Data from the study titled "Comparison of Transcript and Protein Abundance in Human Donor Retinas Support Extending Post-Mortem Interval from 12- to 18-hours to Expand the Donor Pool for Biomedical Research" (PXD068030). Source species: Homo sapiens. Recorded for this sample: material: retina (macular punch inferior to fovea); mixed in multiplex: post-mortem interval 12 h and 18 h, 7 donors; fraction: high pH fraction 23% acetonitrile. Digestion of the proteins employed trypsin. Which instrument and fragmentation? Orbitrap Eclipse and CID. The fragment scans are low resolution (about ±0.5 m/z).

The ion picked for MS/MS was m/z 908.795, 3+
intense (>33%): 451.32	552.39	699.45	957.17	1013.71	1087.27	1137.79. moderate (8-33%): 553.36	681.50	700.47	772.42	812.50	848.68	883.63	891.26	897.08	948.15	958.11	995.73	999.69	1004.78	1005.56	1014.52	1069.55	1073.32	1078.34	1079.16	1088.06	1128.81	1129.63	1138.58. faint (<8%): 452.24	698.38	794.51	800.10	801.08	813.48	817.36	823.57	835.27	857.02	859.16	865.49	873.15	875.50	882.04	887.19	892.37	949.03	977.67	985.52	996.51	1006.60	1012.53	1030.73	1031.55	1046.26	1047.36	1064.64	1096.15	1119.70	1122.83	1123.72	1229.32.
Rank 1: LHDVNSDGFLDEQELEALFTK(+304.21) [0.99]
Mods: a TMTpro tag on K21
Calculated monoisotopic mass: 2723.3615 Da
Species: Homo sapiens
Fragment annotation: {"451.32": "y1", "552.39": "y2", "699.45": "y3", "812.50": "y4", "883.63": "y5", "1012.53": "y6", "985.52": "b9", "857.02": "b15 2+", "957.17": "b17 2+", "1013.71": "b18 2+", "1087.27": "b19 2+", "1137.79": "b20 2+", "681.50": "y3-H2O", "794.51": "y4-H2O", "948.15": "b17-H2O 2+", "1128.81": "b20-H2O 2+", "452.24": "y1 isotope", "553.36": "y2 isotope", "700.47": "y3 isotope", "813.48": "y4 isotope"}